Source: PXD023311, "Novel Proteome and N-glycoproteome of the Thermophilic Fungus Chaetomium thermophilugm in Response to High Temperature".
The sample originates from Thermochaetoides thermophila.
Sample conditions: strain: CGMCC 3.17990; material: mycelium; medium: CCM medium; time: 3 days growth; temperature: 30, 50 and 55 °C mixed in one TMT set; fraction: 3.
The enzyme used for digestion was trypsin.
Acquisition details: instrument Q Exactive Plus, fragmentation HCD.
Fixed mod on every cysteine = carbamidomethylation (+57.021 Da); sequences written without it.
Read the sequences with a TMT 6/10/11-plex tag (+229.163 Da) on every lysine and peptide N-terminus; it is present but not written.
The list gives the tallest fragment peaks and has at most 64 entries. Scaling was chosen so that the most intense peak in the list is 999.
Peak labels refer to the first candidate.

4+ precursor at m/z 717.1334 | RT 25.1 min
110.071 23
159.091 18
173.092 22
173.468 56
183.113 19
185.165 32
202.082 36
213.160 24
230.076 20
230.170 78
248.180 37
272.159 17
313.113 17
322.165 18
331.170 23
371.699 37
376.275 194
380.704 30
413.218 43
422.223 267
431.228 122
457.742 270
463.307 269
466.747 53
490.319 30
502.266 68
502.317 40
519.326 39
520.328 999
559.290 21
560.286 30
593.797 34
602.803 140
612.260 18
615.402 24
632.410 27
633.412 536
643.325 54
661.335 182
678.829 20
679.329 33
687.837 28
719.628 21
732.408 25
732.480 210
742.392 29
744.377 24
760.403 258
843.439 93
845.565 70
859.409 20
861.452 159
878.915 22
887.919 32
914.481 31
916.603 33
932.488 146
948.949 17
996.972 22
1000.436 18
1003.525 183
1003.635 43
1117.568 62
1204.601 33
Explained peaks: [(376.275, "y1"), (463.307, "y2"), (520.328, "y3"), (633.412, "y4"), (732.480, "y5"), (845.565, "y6"), (916.603, "y7"), (1003.635, "y8"), (502.317, "y8++"), (560.286, "b4"), (661.335, "b5"), (760.403, "b6"), (861.452, "b7"), (932.488, "b8"), (1003.525, "b9"), (1117.568, "b10"), (1204.601, "b11"), (615.402, "y4-H2O"), (643.325, "b5-H2O"), (742.392, "b6-H2O"), (843.439, "b7-H2O"), (914.481, "b8-H2O"), (732.408, "a6"), (173.092, "int TA"), (185.165, "int LV-CO"), (202.082, "int NS"), (213.160, "int LV"), (230.076, "int ND"), (272.159, "int VTA"), (230.170, "whole tag")]
Candidate peptides:
1) DGTGTVTAANSSTLNDGASALVLGSK, 0.99
PTMs: only the fixed ones; Formula: C114[13C]8H207N31[15N]2O45; Theoretical neutral mass: 2864.5133 Da; Precursor mass error: -3.1 ppm; Bond coverage: 16 of 25; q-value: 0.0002; Order not fixed by the main ion series: D1-G4, S12-A18